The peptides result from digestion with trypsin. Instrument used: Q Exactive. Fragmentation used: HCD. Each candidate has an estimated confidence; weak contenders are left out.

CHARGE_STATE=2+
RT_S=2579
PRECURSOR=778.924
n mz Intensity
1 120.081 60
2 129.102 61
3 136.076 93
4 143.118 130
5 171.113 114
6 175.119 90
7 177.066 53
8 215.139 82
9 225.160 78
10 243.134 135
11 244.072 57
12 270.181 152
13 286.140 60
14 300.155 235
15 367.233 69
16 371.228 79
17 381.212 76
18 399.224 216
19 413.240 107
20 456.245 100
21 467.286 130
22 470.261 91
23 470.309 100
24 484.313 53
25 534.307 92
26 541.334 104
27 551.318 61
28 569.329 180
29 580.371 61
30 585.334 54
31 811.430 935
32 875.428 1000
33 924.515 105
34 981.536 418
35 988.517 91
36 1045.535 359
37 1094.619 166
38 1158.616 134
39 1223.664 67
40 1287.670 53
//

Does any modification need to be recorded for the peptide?
Yes, the peptide is modified: oxidation on M13.

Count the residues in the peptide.
Number of residues: 14.

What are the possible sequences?
VGIELGIPEDIVM[Oxidation]R (99%)

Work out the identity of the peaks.
y7 at 875.428, y7-CH4SO at 811.430, y9-CH4SO at 981.536, y9 at 1045.535, GIE internal at 300.155, b4 at 399.224, b6 at 569.329, y10-CH4SO at 1094.619, b3 at 270.181, IE internal at 243.134, y10 at 1158.616, GI-CO internal at 143.118, GI internal at 171.113, GIEL internal at 413.240, y8-CH4SO at 924.515, a6 at 541.334, y4-CH4SO at 470.309, y4 at 534.307, y8 at 988.517, y1 at 175.119, IE-CO internal at 215.139, a4 at 371.228, b4-H2O at 381.212, y11-CH4SO at 1223.664, a2 at 129.102, b6-H2O at 551.318, y5-CH4SO at 585.334, y11 at 1287.670

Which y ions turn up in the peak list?
y1, y4, y7, y8, y9, y10 and y11.

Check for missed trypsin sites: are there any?
No missed cleavages.

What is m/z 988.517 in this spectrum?
The peak at m/z 988.517 is the ion y8, which here means the last 8 residues (IPEDIVMR), charge 1+.